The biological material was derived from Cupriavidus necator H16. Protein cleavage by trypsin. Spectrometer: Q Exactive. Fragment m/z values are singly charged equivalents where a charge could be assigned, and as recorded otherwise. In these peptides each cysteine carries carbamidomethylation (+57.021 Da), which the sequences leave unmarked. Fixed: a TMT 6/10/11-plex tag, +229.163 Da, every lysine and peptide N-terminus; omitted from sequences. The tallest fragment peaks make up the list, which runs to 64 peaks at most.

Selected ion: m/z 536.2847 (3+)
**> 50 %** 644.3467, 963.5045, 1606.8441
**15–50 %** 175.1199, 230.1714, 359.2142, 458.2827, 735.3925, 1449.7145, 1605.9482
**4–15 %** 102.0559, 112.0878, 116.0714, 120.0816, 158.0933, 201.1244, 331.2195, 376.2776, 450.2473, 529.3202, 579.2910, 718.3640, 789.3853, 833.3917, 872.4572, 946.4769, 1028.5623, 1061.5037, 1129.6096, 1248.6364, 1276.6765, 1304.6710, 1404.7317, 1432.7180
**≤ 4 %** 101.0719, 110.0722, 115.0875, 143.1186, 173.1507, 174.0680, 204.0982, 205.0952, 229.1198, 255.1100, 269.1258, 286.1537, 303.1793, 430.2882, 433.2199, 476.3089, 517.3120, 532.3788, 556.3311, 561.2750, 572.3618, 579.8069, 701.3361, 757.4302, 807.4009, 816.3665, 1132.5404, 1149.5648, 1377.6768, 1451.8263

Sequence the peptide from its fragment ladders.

With a charge of 3+, the precursor at m/z 536.2847 amounts to 1605.832 Da as a neutral molecule.

y ions, from the C-terminus, starting at water plus a proton (19.018):
y1 175.1199: +156.1021 = R
y2 303.1793: +128.0594 = Q
y3 450.2473: +147.0680 = F
y4 579.2910: +129.0437 = E
y5 735.3925: +156.1015 = R
y7 963.5045: +228.1120 = a mass that would fit D + L/I, or E + V, or M + P
y? 1149.5648: +186.0603 = a mass that would fit W, or A + D, or E + G
y? 1248.6364: +99.0716 = V
Last y -> MH+ (whole peptide): 358.20 = E with the terminal +229.16

b series | from N-terminus | start H+ (1.007):
b1 359.2142: +358.2069 = E with the terminal +229.16
b2 458.2827: +99.0685 = V
b3 529.3202: +71.0375 = A
b4 644.3467: +115.0265 = D
b5 757.4302: +113.0835 = L/I
b6 872.4572: +115.0270 = D
b7 1028.5623: +156.1051 = R
b9 1304.6710: +276.1087 = a mass that would fit E + F
Last b -> MH+ - H2O (whole peptide): 284.16 = a mass that would fit Q + R

Spectrum assigned to EVADLDREFQR (calc. 1605.831 Da). The masses do not tell L from I, so that choice is not read from the ladders.

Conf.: 0.99
Peak annotations: 1606.84: parent | 963.50: y7 | 644.35: b4 | 735.39: y5 | 175.12: y1 | 230.17: cleaved tag | 359.21: b1 | 458.28: b2 | 579.29: y4 | 833.39: y6-NH3 | 718.36: y5-NH3 | 120.08: imm. F | 529.32: b3 | 112.09: imm. R-NH3 | 450.25: y3 | 1276.68: a9 | 1248.64: y10 | 872.46: b6 | 158.09: y1-NH3 | 946.48: y7-NH3 | 1304.67: b9 | 201.12: int. DL-CO | 1028.56: b7 | 102.06: imm. E | 1061.50: y8-NH3 | 331.22: a1 | 1132.54: y9-NH3 | 286.15: y2-NH3 | 303.18: y2 | 430.29: a2 | 101.07: imm. Q | 229.12: int. DL | 561.28: y4-H2O | 757.43: b5 | 433.22: y3-NH3 | 1149.56: y9